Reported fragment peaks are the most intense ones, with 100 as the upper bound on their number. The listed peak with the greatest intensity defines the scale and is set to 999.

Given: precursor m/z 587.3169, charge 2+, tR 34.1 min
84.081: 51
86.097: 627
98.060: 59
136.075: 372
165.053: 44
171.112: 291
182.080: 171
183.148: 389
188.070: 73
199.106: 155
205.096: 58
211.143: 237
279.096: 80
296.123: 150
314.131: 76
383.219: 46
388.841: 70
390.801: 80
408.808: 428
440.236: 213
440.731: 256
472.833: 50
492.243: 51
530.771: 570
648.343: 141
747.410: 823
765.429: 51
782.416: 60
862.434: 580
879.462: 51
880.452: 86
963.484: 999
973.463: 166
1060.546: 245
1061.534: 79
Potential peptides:
1. LPTDVRPVNY 99%
Mods: none
Monoisotopic mass: 1172.6190 Da
Intensity explained: 76%
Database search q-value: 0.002
Observed mass: 1172.619 Da
Cleavage: one end was not made by the enzyme
Residues whose order the peaks leave open: P7-V8
Fragment matches:
* 963.484 = y(8)
* 747.410 = y(6)
* 86.097 = imm L/I
* 862.434 = y(7)
* 530.771 = y(9)^2+
* 183.148 = a(2)
* 136.075 = imm Y
* 171.112 = PT-28 internal
* 1060.546 = y(9)
* 211.143 = b(2)
* 182.080 = y(1)
* 199.106 = PT internal
* 296.123 = y(2)
* 648.343 = y(5)
* 279.096 = y(2)-17
* 314.131 = PTD internal
* 492.243 = y(4)

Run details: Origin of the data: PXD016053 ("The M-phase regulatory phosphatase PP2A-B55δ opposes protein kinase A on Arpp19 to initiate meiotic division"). Sample organism: Xenopus laevis. Proteins were cut into peptides with trypsin. Mass spectrometer used: Q Exactive Plus.